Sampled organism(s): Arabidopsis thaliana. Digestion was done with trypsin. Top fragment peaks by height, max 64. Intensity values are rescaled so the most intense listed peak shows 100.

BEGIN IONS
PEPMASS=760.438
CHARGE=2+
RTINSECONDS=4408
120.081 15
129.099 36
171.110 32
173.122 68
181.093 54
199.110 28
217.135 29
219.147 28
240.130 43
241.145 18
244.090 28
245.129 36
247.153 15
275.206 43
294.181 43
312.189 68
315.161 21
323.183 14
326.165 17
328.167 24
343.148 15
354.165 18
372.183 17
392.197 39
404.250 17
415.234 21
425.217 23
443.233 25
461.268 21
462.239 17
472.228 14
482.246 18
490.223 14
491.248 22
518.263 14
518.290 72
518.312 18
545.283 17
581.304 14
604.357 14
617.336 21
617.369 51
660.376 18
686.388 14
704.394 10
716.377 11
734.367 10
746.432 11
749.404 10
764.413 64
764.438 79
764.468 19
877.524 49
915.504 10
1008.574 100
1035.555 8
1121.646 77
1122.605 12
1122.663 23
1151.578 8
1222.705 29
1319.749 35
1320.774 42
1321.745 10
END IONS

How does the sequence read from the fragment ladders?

A neutral mass of 1518.861 Da follows from the precursor at m/z 760.438 with charge 2+.

Starting from water plus a proton (19.018), the y series reads from the C-terminus:
y2 275.206: +256.188 = a mass that would fit K + K
y3 404.250: +129.044 = E
y4 461.268: +57.018 = G
y5 518.290: +57.022 = G
y6 617.369: +99.079 = V
y7 764.438: +147.069 = F
y8 877.524: +113.086 = L/I
y9 1008.574: +131.050 = M
y10 1121.646: +113.072 = L/I
y11 1222.705: +101.059 = T
y12 1319.749: +97.044 = P
Last y ion to whole peptide (MH+): 200.12 = a gap consistent with L/I + S, or T + V

Combined: <gap 200.12>PTLMLFVGGE<gap 256.188>. These steps give only the mass of each gap. Read L as L or I.

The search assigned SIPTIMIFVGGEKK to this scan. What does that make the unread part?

Gap 200.12 -> SI (200.116)
Gap 256.188 -> KK (256.190)
The whole peptide comes to 1518.848 Da, against 1518.861 measured.

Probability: 0.99
Peak labels:
275.206: y2
404.250: y3
461.268: y4
518.290: y5
617.369: y6
764.438: y7
877.524: y8
1008.574: y9
1121.646: y10
1222.705: y11
1319.749: y12
660.376: y12++
746.432: y7-H2O
443.233: PTIM internal
120.081: imm F